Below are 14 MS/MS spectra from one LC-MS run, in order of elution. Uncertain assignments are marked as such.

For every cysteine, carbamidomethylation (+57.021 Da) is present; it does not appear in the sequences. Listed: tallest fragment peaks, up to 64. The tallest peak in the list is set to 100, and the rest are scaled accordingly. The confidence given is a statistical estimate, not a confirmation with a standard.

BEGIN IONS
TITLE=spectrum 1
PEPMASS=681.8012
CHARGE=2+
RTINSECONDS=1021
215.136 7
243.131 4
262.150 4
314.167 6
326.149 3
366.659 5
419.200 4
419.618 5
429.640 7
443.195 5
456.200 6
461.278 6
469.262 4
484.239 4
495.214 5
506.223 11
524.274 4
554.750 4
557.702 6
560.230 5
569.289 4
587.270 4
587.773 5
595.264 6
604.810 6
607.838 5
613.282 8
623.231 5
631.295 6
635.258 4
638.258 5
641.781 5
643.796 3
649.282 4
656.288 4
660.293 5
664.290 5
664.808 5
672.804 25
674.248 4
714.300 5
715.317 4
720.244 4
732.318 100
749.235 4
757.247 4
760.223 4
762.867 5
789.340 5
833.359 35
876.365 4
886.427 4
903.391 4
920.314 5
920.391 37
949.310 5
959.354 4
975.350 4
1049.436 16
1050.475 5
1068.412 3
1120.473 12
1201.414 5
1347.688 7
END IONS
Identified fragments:
  262.150 y2+ +SR
  506.223 y4+ +ED
  635.258 y5+ +E
  732.318 y6+ +P
  366.659 y6++
  833.359 y7+ +T
  920.391 y8+ +S
  1049.436 y9+ +E
  1120.473 y10+ +A
  243.131 b2+ +EL
  314.167 b3+ +A
  631.295 b6+ +EST
  714.300 y6-H2O+
  613.282 b6-H2O+
  215.136 a2+
  672.804 parent-H2O++
Ranking:
* ELAESTPEEDSR	99%

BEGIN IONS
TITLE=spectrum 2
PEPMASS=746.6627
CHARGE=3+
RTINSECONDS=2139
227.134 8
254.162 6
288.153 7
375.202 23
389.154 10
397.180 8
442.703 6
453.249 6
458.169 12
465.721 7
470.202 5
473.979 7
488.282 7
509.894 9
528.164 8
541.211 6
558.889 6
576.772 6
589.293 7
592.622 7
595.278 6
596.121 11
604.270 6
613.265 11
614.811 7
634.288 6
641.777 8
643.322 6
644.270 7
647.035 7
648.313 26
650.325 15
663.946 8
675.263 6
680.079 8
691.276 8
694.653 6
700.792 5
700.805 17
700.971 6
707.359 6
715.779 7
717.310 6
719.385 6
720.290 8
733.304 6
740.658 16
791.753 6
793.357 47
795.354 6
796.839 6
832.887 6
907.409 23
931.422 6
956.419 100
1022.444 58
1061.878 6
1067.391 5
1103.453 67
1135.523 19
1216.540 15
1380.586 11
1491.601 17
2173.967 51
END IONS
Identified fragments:
  375.202 y4+
  488.282 y5+ +L
  648.313 y6+ +C
  907.409 y8+ +CV
  1022.444 y9+ +D
  1135.523 y10+ +L
  641.777 y11++ +M[Oxidation]
  254.162 b2+ +RP
  793.357 b7+
  397.180 b7++
  956.419 b8+ +Y
  1103.453 b9+ +M[Oxidation]
  1216.540 b10+ +L
  1491.601 b12+ +DC
  470.202 b8-NH3++
  740.658 parent-H2O+++
Ranking:
* RPHETGDYM[Oxidation]LDCVCLGNGK	99%

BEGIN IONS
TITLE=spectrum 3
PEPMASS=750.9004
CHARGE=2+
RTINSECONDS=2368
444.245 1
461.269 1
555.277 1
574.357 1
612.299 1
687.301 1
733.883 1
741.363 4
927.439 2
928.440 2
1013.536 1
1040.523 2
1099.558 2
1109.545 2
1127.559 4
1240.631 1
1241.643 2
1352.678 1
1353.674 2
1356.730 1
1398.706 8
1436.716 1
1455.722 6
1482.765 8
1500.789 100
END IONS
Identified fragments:
  461.269 y4+
  574.357 y5+ +L
  741.363 b7+
  927.439 b8+ +W
  1040.523 b9+ +L
  1127.559 b10+ +S
  1240.631 b11+ +I
  444.245 y4-NH3+
  1099.558 y10-H2O+
  1109.545 b10-H2O+
  555.277 b10-H2O++
  1500.789 parent+
Ranking:
* IRNDNAGWLSINK	90%

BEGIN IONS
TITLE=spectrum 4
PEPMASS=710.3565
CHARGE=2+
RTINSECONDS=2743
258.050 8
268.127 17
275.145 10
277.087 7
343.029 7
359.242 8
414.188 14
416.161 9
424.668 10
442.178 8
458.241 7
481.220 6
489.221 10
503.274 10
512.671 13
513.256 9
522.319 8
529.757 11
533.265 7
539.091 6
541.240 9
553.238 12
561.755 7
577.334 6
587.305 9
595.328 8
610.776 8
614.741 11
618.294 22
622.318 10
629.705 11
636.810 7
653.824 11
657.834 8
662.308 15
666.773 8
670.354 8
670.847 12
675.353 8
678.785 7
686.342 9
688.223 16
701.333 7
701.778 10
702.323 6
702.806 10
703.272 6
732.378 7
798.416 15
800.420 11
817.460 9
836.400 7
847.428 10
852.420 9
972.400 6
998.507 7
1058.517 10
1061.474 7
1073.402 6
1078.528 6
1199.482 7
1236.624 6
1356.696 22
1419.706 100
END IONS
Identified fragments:
  359.242 y3+ +LAR
  732.378 y6+ +CNV
  561.755 y9++ +M[Oxidation]EN
  618.294 y10++ +I
  653.824 y11++ +A
  1061.474 b9+
  529.757 y9-CH4SO++
  553.238 y9-NH3++
  1419.706 parent+
Ranking:
* LAIM[Oxidation]ENCNVLAR	90%

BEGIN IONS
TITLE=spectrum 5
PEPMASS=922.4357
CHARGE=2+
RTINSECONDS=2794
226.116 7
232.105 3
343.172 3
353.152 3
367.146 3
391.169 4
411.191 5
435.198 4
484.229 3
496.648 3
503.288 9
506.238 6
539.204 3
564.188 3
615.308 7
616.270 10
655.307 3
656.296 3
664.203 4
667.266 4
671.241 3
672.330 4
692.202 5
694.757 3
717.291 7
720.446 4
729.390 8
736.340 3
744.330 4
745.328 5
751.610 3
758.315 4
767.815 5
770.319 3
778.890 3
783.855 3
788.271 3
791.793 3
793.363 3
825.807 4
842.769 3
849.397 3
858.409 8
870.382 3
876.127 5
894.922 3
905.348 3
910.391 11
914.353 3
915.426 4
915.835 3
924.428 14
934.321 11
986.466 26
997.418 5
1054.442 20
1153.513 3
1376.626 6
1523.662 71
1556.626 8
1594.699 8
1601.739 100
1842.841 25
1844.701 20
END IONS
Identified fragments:
  503.288 y4+
  729.390 y6+ +PE
  986.466 y8+ +PC
  1376.626 y12+
  1601.739 y14+ +PQ
  615.308 b5+
  672.330 b6+ +G
  858.409 b8+ +GE
  744.330 y13-NH3++
  655.307 b6-NH3+
  1523.662 b14-H2O+
  226.116 PQ internal
  616.270 PQFGGE internal
Ranking:
* LEPQFGGEPCPETVQR	90%

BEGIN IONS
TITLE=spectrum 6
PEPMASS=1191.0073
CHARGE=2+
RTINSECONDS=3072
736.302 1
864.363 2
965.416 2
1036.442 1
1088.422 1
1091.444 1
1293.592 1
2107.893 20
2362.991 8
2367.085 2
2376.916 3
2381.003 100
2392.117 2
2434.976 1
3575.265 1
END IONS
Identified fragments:
  736.302 y6+
  864.363 y7+ +Q
  965.416 y8+ +T
  1036.442 y9+ +A
  1293.592 y12+ +GSL
  2107.893 y19+
  1088.422 b9+
  2381.003 parent+
Ranking:
* CLPCSCNPVGSLATQCDNTAR	90%

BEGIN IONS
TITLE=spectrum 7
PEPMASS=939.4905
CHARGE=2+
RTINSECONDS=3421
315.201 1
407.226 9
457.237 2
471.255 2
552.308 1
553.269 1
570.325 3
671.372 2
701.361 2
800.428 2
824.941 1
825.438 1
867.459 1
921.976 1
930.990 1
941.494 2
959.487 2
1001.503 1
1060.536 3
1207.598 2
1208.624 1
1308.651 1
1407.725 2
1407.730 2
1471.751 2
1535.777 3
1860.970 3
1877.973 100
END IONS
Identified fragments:
  407.226 y3+ +PYK
  959.487 y8+
  1060.536 y9+ +T
  1207.598 y10+ +F
  1308.651 y11+ +T
  1407.725 y12+ +V
  1535.777 y14+ +GA
  824.941 y15++ +L
  471.255 b6+
  570.325 b7+ +V
  671.372 b8+ +T
  1471.751 b15+
  941.494 y8-H2O+
  552.308 b7-H2O+
  800.428 b9-H2O+
  930.990 parent-NH3++
  1877.973 parent+
  825.438 y15++ M+1
Ranking:
* TGALGAVTFTSHSLQPYK	90%

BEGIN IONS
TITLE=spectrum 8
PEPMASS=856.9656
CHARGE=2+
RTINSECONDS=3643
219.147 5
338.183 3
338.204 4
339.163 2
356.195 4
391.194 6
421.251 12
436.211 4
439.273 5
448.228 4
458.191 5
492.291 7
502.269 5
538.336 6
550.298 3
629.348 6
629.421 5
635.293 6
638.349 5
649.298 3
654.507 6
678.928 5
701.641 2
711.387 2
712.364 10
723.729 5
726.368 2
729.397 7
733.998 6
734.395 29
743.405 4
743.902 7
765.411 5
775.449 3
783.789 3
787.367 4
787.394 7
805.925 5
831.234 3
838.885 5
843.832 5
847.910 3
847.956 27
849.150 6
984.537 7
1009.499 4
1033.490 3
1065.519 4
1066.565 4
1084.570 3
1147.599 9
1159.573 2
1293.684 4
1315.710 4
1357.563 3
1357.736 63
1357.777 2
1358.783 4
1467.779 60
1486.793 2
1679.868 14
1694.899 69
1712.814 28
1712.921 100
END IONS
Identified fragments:
  421.251 y3+ +FVR
  492.291 y4+ +A
  629.348 y5+ +H
  984.537 y8+ +QNL
  1147.599 y9+ +Y
  1357.736 y11+ +PL
  743.405 y12++ +Q
  356.195 b3+ +QVQ
  729.397 b6+ +PLY
  1084.570 b9+ +QNL
  338.183 b3-H2O+
  339.163 b3-NH3+
  436.211 b4-NH3+
  711.387 b6-H2O+
  712.364 b6-NH3+
  1066.565 b9-H2O+
  847.956 parent-H2O++
  1712.921 parent+
  743.902 y12++ M+1
Ranking:
* QVQPLYQNLHAFVR	99%

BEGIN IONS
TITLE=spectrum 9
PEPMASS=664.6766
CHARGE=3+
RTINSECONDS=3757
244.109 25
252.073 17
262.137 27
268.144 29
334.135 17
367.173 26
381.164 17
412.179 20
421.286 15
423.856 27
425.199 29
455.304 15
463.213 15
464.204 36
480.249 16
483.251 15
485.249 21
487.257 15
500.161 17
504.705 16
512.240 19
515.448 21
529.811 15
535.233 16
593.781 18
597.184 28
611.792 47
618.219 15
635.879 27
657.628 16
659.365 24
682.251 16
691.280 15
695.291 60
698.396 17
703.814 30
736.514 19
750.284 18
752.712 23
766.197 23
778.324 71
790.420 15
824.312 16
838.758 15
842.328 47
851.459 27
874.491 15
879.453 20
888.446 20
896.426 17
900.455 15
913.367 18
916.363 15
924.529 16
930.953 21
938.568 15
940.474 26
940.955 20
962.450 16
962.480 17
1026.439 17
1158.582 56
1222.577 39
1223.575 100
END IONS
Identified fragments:
  463.213 y3+ +CQR
  695.291 y5+ +TM
  842.328 y6+ +M[Oxidation]
  913.367 y7+ +A
  1026.439 y8+ +I
  1222.577 y10+ +PV
  611.792 y10++
  824.312 y6-H2O+
  962.450 y8-CH4SO+
  930.953 y16-H2O++
  412.179 b4-H2O+
  512.240 b5-NH3+
  900.455 b16-H2O++
Ranking:
* LSDNVLKPVIAM[Oxidation]TMCQR	85%
* anything else	15%

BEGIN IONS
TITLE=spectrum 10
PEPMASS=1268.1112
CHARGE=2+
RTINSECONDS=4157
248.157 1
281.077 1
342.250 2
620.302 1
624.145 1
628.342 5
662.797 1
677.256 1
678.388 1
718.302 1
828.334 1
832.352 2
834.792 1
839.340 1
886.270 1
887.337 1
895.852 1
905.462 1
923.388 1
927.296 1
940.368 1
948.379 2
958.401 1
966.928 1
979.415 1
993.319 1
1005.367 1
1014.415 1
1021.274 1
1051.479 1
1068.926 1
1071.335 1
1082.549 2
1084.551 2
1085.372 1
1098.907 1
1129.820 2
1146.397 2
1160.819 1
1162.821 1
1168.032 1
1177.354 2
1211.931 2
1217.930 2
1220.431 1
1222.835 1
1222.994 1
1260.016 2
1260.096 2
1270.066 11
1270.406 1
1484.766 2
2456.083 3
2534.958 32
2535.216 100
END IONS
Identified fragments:
  628.342 y6+
  1082.549 y10+
  1484.766 y14+
  1051.479 b9+
  2535.216 parent+
Ranking:
* IGVVTEECYPFSAPQQTPAEVGR	60%
* anything else	40%

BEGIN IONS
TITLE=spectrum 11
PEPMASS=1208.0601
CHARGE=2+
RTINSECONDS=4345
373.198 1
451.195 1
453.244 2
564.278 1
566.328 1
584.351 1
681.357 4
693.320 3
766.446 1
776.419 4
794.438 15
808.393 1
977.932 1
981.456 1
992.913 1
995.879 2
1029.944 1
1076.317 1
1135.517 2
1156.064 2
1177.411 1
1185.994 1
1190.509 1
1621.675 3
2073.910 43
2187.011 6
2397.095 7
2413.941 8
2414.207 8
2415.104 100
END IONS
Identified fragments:
  451.195 y4+
  564.278 y5+ +L
  693.320 y6+ +E
  1621.675 y14+
  2073.910 y18+
  2187.011 y19+ +L
  681.357 b6+
  794.438 b7+ +L
  776.419 b7-H2O+
  766.446 a7+
  2415.104 parent+
  453.244 LPQN internal
Ranking:
* DILPQNLPEEQANEMELGCSK	90%

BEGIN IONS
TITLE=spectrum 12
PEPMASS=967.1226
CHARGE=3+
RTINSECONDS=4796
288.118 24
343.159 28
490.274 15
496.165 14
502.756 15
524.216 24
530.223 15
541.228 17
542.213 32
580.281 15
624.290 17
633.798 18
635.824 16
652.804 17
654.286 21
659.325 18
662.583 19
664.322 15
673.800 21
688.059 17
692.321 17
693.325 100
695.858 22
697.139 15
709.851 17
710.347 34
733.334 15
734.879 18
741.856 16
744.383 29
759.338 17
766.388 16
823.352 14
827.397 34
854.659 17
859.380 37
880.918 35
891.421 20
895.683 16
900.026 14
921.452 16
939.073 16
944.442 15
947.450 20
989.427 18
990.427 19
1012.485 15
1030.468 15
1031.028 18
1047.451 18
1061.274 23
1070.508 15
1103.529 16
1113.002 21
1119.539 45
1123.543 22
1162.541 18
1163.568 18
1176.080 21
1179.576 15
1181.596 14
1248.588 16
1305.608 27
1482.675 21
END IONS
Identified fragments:
  693.325 y6+
  1179.576 y11+
  633.798 y12++ +S
  1482.675 y14+ +TD
  947.450 y18++
  343.159 b3+ +ENV
  859.380 b8+
  1119.539 b10+ +FI
  1162.541 y11-NH3+
  1248.588 y12-H2O+
  733.334 y14-NH3++
  1012.485 y19-NH3++
  541.228 b5-H2O+
  542.213 b5-NH3+
  989.427 b9-NH3+
  288.118 SEA internal
  990.427 b9-NH3+ M+1
Ranking:
* ENVSEAQTFIQGITDSGTTNINDAVM[Oxidation]K	90%

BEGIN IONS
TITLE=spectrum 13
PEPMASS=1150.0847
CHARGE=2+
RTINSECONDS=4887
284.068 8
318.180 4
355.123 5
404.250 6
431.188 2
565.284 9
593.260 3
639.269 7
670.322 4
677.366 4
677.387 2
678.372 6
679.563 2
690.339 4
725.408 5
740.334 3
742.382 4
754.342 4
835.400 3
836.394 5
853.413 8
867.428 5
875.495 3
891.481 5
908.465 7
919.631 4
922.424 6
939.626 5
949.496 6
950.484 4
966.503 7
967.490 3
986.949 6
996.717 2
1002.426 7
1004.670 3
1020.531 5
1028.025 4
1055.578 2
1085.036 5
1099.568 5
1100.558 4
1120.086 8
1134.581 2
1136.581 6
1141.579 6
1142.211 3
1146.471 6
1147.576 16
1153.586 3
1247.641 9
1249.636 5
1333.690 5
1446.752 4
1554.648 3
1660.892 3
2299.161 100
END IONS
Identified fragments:
  404.250 y4+
  677.366 y6+ +LC
  1147.576 y10+
  1333.690 y12+ +SV
  1446.752 y13+ +I
  1660.892 y15+ +TL
  1100.558 y20++
  318.180 b3+ +VFA
  639.269 b6+ +M[Oxidation]SS
  740.334 b7+ +T
  853.413 b8+ +L
  966.503 b9+ +I
  565.284 y10-H2O++
  835.400 b8-H2O+
  1134.581 b11-H2O+
  1141.579 parent-NH3++
  2299.161 parent+
Ranking:
* VFAM[Oxidation]SSTLISVQENVLCSAVK	90%

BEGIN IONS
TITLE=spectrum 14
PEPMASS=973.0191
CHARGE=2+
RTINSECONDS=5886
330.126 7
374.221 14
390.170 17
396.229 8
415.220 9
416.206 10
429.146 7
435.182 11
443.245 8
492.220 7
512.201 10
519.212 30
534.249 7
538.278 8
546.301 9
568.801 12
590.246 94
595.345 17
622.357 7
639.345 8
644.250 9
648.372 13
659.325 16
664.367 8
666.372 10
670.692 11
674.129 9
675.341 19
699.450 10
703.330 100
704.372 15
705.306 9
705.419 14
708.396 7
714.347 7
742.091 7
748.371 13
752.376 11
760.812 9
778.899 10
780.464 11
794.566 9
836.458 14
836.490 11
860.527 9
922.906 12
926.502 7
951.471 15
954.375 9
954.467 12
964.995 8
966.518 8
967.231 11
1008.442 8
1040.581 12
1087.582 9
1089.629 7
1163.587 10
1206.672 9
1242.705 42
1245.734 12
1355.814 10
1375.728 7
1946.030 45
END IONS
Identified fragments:
  648.372 y6+
  860.527 y8+ +VL
  1242.705 y12+
  1355.814 y13+ +I
  390.170 b3+ +M[Oxidation]IE
  519.212 b4+ +E
  590.246 b5+ +A
  703.330 b6+ +I
  705.419 y14-NH3++
  675.341 a6+
  415.220 DVLS internal
  595.345 PGIDVL internal
Ranking:
* M[Oxidation]IEEAIPGIDVLSLMIGK	90%

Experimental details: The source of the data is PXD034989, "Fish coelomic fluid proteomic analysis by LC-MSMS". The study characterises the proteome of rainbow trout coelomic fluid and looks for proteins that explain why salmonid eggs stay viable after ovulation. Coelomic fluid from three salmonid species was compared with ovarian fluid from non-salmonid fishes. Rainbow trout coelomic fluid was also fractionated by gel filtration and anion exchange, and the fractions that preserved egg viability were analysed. Protease used: trypsin. Acquisition instrument: timsTOF Pro.